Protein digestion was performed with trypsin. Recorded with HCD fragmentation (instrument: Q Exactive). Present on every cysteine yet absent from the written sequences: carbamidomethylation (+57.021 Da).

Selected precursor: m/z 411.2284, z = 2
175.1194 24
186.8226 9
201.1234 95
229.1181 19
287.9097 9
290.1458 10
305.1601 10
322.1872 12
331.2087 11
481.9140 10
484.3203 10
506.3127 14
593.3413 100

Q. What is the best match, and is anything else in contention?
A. DLSAIFR
Confidence in the match: very high, 98%

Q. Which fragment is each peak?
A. 175.12 y1+; 322.19 y2+; 506.31 y4+; 593.34 y5+; 229.12 b2+; 305.16 y2-NH3+; 201.12 a2+

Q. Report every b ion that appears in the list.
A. b2.

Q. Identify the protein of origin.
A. Phenylalanine--tRNA ligase beta subunit (pheT, O67620), residues 177 to 183.

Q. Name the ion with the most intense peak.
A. The peak at m/z 593.3413 comes from y5+, that is, the last 5 residues (SAIFR), charge 1+.